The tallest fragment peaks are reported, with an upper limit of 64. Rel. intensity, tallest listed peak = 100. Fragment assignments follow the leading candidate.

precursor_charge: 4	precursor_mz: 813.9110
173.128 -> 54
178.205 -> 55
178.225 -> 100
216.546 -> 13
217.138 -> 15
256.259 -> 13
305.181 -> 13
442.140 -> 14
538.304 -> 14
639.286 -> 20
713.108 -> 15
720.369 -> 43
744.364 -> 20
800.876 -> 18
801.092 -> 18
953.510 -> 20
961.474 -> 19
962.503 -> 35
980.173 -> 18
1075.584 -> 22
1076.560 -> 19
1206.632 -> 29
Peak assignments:
173.13: a2
305.18: y3
538.30: y9++
720.37: y7
744.36: y19+++
962.50: y8
1075.58: y9
1206.63: y10
ID: SINPLGGFVHYGEVTNDFVMLK(+114.04)GC(+57.02)VVGTK 0.90
Formula: C145H226N38O43S2 | Precursor mass error: +1.3 ppm | Matched intensity: 39% | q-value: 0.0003 | From protein: Large ribosomal subunit protein uL3 (RPL3, P39023)

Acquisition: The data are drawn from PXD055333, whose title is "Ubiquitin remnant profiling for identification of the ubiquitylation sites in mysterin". Taxonomy: Homo sapiens. Sample conditions: strain: HEK293T; material: cells; genotype: mysterin ATPase mutant (K2426A/K2775A) overexpression; extract: K-ε-GG ubiquitin remnant peptide enrichment. Proteins were cut into peptides with trypsin. Mass spectrometer Orbitrap Fusion Lumos, fragmentation HCD.